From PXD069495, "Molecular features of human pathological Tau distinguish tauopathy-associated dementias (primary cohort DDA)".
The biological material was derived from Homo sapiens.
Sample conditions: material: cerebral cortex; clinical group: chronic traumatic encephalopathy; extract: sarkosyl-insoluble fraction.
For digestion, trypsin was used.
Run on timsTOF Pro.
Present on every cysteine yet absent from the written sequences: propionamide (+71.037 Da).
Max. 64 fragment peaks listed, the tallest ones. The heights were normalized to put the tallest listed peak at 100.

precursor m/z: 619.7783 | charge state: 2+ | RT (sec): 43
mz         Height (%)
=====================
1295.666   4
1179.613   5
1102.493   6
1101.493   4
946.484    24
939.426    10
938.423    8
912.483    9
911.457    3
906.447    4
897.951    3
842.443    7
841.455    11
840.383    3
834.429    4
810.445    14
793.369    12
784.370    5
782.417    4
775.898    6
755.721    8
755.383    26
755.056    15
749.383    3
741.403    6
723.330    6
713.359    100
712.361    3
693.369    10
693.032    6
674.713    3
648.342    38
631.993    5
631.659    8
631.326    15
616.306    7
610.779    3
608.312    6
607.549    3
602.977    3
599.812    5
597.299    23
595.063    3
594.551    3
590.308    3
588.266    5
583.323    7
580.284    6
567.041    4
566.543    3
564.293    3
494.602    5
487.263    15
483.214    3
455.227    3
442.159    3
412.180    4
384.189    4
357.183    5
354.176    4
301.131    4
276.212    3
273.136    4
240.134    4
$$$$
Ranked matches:
  HYSQDCSSIK | 0.90
Elemental formula: C51H79N15O19S; Theoretical neutral mass: 1237.5397 Da; Precursor mass error: +1.9 ppm; Bond coverage: 4 of 9; From protein: Rho GTPase-activating protein 23 (ARHGAP23, Q9P227); Residues: 596-605; Organism: Homo sapiens; Order taken from the database: S3-Q4, C6-K10
Ion assignments:
938.423	y8
723.330	y6
608.312	y5
1101.493	y9
301.131	b2
273.136	a2
610.779	prec-18^2
590.308	y5-18
Probable co-eluting peptide: SEGEGKPQGEGKPASQAKPESQPR, 4+, precursor 620.56. Ions: y4 487.263, b6 588.266, y5 616.306, y6 713.359, y7 841.455